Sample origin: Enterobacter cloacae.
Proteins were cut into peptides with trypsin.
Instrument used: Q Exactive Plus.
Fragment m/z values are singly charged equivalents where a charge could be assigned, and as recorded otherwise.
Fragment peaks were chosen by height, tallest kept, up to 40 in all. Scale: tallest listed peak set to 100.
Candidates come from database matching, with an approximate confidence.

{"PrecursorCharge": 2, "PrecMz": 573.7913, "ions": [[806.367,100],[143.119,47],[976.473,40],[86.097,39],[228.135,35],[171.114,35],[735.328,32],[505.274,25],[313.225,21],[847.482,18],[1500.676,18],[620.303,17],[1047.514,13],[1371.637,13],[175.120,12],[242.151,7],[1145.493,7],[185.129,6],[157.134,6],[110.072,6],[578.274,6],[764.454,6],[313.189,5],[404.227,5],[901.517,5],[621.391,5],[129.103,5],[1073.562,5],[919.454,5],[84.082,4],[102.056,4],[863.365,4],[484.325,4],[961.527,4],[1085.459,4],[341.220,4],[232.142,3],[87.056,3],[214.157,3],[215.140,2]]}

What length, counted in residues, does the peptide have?
12 residues in total.

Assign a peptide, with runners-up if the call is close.
VAGIADDTGATR
Confidence in the match: near certain

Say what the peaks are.
imm L/I = 86.10, a2 = 143.12, internal IA-28 = 157.13, b2 = 171.11, y1 = 175.12, internal IA = 185.13, b3 = 228.14, internal AGI = 242.15, internal AGIA = 313.19, a4 = 313.23, b4 = 341.22, y4 = 404.23, y5 = 505.27, y6 = 620.30, y7 = 735.33, y8 = 806.37, y9 = 919.45, y10 = 976.47, y11 = 1047.51

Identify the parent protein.
Aldo/keto reductase (HWQ14_22385, A0A7H8UKG8), residues 254 to 265.

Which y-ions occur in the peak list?
y1, y4, y5, y6, y7, y8, y9, y10 and y11.

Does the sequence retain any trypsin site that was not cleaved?
Missed cleavages: none.